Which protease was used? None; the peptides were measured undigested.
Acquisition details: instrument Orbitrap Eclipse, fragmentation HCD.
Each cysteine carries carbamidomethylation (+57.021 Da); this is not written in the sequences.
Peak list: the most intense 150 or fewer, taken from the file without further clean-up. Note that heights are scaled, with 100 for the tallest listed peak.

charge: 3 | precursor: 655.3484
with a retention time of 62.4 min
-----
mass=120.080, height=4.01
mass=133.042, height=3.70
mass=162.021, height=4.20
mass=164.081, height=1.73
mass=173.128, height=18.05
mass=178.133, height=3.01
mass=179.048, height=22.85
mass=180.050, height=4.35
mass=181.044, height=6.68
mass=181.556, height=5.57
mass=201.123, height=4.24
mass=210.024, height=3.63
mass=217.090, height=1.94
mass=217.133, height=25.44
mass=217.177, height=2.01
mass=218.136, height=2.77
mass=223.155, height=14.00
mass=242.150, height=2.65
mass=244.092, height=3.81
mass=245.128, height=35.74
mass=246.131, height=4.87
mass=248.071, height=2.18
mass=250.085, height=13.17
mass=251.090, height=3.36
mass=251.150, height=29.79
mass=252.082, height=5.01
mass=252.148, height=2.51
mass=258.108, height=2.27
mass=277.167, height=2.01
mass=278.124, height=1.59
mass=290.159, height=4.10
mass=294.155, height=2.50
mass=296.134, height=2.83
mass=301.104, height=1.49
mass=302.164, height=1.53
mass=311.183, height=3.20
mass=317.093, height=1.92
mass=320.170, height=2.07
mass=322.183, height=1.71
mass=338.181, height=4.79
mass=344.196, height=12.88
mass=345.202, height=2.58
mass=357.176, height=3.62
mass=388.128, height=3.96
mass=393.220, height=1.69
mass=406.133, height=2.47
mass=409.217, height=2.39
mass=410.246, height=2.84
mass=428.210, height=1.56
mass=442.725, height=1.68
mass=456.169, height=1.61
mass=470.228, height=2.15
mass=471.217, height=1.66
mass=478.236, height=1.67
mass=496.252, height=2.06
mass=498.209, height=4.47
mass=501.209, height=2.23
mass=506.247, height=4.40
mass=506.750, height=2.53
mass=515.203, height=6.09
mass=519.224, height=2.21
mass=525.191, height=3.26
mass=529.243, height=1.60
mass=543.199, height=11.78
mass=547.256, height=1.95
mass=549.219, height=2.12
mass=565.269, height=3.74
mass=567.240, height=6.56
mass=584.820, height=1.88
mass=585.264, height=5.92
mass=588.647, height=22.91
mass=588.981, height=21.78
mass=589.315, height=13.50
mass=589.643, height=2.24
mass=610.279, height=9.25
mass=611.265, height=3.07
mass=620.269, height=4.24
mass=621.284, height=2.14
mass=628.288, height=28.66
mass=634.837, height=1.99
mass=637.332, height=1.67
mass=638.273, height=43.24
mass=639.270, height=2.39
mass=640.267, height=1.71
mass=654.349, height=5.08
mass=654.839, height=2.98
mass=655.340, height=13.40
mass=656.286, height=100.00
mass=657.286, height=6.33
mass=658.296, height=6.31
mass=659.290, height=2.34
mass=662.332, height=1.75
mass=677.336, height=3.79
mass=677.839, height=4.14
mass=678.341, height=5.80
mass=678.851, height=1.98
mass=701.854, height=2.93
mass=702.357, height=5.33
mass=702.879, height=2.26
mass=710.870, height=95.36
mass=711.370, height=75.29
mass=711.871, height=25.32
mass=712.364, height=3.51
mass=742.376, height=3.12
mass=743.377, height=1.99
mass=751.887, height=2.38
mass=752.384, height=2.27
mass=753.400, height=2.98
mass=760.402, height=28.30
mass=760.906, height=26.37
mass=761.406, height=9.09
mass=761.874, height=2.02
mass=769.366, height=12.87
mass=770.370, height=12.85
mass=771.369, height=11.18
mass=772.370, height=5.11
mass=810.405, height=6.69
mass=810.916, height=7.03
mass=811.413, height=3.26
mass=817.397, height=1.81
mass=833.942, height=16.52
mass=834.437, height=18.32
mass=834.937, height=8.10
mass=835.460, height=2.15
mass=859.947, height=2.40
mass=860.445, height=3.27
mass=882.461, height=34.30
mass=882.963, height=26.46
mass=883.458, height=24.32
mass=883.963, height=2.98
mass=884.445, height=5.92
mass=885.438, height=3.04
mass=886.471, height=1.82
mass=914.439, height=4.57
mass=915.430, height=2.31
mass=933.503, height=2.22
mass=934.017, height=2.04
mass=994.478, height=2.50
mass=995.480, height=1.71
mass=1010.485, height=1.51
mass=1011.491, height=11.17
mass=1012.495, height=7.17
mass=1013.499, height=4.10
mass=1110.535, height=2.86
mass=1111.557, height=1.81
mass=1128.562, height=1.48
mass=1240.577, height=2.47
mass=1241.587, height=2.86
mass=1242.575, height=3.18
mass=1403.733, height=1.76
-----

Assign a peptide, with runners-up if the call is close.
1. SLPFVPGRVPPSSFSRFS 0.99

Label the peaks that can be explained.
710.870 → y13^2+
711.370 → y13^2+ isotope
882.461 → y16^2+
760.402 → y14^2+
882.963 → y16^2+ isotope
760.906 → y14^2+ isotope
711.871 → y13^2+ 2nd isotope
883.458 → y16^2+ 2nd isotope
588.647 → y16^3+
588.981 → y16^3+ isotope
834.437 → y15^2+ isotope
173.128 → a2
833.942 → y15^2+
589.315 → y16^3+ 2nd isotope
344.196 → int. PFV
1011.491 → y9
761.406 → y14^2+ 2nd isotope
834.937 → y15^2+ 2nd isotope
1012.495 → y9 isotope
702.357 → y13-17^2+
914.439 → y8
506.247 → y9^2+
201.123 → b2
1013.499 → y9 2nd isotope
120.080 → immonium F
311.183 → int. PGR
883.963 → y16^2+ 3rd isotope
701.854 → y13-18^2+
345.202 → int. PFV isotope
506.750 → y9^2+ isotope
994.478 → y9-17
409.217 → y3
751.887 → y14-17^2+
752.384 → y14-17^2+ isotope
496.252 → y4
817.397 → y7
662.332 → y12^2+
995.480 → y9-17 isotope
478.236 → y4-18